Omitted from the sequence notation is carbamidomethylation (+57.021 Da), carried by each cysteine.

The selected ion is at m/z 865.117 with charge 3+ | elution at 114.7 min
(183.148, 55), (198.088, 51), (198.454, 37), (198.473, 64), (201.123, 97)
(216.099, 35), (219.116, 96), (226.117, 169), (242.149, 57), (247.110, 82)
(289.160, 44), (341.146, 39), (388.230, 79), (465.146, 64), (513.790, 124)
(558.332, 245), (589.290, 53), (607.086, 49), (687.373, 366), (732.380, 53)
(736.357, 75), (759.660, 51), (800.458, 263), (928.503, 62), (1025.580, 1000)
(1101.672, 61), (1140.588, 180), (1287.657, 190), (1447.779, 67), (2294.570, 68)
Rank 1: M[Oxidation]VFTLQEIQSLFDPQIEGIVNR
Chance of being right: 0.99
Modified residues: oxidation on M1
Bond coverage: 11 of 21
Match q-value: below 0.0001
Protein match: Hsp70 family chaperone (SMACR_03001, A0A8S9A319)
Protein's organism: Sordaria macrospora
Measured neutral mass: 2592.329 Da
What each peak is: y2 (289.160) | y3 (388.230) | y5 (558.332) | y6 (687.373) | y7 (800.458) | y8 (928.503) | y9 (1025.580) | y10 (1140.588) | y11 (1287.657) | b2 (247.110) | b6 (736.357) | a2 (219.116) | int SL (201.123) | int PQ (226.117) | int LQ (242.149) | int DPQ (341.146)

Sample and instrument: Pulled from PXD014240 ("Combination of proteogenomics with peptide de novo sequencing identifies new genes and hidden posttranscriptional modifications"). Organism(s): Sordaria macrospora. Sample conditions: strain: R19027 (wild type); genotype: wild type; genome: PRJNA391581; material: mycelium; time: 7 days; medium: BMM liquid medium; method: trypsin digestion, pH 8. The enzyme used for digestion was trypsin.